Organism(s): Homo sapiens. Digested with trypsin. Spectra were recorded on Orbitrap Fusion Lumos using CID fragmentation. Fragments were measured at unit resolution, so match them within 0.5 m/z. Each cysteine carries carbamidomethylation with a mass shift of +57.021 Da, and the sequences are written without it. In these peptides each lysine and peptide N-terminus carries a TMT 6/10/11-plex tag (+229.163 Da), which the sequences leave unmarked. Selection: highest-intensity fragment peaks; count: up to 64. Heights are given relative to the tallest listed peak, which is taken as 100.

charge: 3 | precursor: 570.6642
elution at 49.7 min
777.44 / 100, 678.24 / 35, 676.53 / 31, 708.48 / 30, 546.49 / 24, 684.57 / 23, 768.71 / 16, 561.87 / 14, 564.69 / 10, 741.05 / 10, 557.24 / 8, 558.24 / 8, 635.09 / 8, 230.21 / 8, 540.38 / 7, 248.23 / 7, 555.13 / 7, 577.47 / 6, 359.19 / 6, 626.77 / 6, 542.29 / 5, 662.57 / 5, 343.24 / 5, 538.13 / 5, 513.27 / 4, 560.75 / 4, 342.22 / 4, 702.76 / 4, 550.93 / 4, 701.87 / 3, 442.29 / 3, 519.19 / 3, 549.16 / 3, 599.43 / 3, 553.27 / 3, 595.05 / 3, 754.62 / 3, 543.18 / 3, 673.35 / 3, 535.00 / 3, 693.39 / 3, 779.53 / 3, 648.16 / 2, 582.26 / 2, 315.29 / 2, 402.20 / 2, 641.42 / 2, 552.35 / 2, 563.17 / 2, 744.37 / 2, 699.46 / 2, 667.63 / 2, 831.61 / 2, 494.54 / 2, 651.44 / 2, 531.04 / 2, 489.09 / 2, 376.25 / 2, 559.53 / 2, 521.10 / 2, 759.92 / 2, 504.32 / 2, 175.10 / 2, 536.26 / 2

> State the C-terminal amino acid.
R (arginine).

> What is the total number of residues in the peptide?
11 residues.

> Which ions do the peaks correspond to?
359.19	y3
599.43	y8^2+
635.09	y9^2+
684.57	y10^2+
343.24	b1
442.29	b2
513.27	b3
673.35	b4
744.37	b5
676.53	b8^2+
768.71	b10^2+
342.22	y3-17
315.29	a1
564.69	precursor-18^3+

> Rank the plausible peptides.
IVACASYKPSR [high]

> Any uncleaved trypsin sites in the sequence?
No site was missed.

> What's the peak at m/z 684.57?
For m/z 684.57, the assignment is y10^2+: the last 10 residues (VACASYKPSR), charge 2+.